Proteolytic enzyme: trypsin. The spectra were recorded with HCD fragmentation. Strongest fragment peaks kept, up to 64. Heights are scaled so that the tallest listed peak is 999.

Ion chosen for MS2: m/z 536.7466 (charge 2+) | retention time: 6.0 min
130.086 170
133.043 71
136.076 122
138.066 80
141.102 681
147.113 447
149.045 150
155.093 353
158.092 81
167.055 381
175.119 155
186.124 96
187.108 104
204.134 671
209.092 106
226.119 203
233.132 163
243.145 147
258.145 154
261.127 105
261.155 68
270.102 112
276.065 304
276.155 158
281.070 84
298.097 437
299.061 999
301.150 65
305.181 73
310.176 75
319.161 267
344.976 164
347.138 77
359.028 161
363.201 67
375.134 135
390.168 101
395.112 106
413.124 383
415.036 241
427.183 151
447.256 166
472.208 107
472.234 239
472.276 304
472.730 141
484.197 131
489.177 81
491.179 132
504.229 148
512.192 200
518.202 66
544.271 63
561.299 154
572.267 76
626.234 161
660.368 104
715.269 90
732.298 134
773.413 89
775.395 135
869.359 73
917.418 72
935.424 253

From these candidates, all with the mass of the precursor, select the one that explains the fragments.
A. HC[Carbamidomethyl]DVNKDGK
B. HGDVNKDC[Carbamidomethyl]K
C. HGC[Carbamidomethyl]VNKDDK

Selected: A, HC[Carbamidomethyl]DVNKDGK. How many b and y ions match? 13 for A, 2 for B and 2 for C.

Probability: 99%
Ions assigned:
147.113 → y(1)
204.134 → y(2)
319.161 → y(3)
447.256 → y(4)
561.299 → y(5)
660.368 → y(6)
775.395 → y(7)
935.424 → y(8)
298.097 → b(2)
413.124 → b(3)
512.192 → b(4)
626.234 → b(5)
869.359 → b(7)
130.086 → y(1)-NH3
186.124 → y(2)-H2O
187.108 → y(2)-NH3
301.150 → y(3)-H2O
544.271 → y(5)-NH3
917.418 → y(8)-H2O
395.112 → b(3)-H2O
270.102 → a(2)
484.197 → a(4)
375.134 → internal C[Carbamidomethyl]DV
489.177 → internal C[Carbamidomethyl]DVN
133.043 → imm. C(cam)